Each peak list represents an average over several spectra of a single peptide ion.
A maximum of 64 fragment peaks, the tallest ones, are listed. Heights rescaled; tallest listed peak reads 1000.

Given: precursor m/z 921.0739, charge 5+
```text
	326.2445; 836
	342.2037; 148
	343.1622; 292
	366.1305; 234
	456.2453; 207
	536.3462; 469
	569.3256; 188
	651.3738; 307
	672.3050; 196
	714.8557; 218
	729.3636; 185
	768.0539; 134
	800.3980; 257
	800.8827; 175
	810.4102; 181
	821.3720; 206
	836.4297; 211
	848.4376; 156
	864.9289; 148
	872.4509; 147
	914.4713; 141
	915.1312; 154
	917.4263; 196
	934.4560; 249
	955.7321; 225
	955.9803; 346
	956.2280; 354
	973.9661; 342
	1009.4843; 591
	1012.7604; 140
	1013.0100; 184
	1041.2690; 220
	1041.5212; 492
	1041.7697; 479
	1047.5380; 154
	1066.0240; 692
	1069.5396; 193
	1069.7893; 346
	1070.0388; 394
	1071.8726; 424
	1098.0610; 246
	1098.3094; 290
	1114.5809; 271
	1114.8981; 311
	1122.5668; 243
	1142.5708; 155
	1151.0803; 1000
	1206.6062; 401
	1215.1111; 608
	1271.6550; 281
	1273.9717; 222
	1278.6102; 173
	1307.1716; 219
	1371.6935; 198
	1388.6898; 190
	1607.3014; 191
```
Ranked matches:
  VLLLDN(deam)LSDYIKPGMSVEAIQGIIASMKGDYEDRVDDYIIK 90%
Modified residues: deamidation on N6; Chemical formula: C205H330N48O67S2; Bonds covered: 17 of 40; Protein: Pole-localizer protein TmaR (tmaR, P0A8M6); Order taken from the database: V1-L3, L4-L7, S8-D9, Y10-I11, P13-E18, Q21-G22, S26-M27, G29-D30, Y31-D36, Y38-K41
Interpreted peaks:
1151.0803  prec++++
326.2445  b3
1066.0240  y18++
1215.1111  y21++
1009.4843  y17++
536.3462  y4
1071.8726  y29+++
1206.6062  y32+++
973.9661  y16++
1114.8981  y30+++ isotope
651.3738  y5
1271.6550  y22++
1114.5809  y30+++
1122.5668  y19++
366.1305  int SDY
1273.9717  y34+++
1307.1716  y23++
714.8557  y11++
1607.3014  y29++
810.4102  y21+++
800.8827  y13++
848.4376  y7-NH3
864.9289  y14++
342.2037  int LLD
872.4509  b16-NH3++

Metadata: The biological source of the sample is Escherichia coli. These are HCD spectra.